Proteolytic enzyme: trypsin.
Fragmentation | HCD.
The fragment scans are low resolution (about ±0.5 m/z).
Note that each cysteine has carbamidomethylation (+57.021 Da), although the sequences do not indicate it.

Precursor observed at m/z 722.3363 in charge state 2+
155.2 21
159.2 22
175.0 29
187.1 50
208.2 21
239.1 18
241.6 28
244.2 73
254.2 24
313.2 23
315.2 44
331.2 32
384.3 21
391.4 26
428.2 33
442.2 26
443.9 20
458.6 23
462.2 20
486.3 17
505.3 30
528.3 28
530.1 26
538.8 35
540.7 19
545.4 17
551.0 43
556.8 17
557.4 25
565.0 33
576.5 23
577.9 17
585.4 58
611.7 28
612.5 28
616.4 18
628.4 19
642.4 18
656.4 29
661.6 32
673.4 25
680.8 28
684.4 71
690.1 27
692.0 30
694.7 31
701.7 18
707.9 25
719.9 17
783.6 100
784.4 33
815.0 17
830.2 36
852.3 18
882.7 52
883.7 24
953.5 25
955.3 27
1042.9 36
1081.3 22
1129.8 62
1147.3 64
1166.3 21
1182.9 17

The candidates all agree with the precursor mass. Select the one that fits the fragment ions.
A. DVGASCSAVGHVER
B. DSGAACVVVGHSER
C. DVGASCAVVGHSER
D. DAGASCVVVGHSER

Candidate D. Matching the b and y ions to the spectrum gives 5 for A, 12 for B, 9 for C and 15 for D.

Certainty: 0.99
Annotated peaks: 175.0 = y1 | 391.4 = y3 | 528.3 = y4 | 585.4 = y5 | 684.4 = y6 | 783.6 = y7 | 882.7 = y8 | 442.2 = y8++ | 1042.9 = y9 | 1129.8 = y10 | 187.1 = b2 | 244.2 = b3 | 315.2 = b4 | 661.6 = b7 | 384.3 = b5-H2O | 159.2 = a2 | 784.4 = y7 isotope | 883.7 = y8 isotope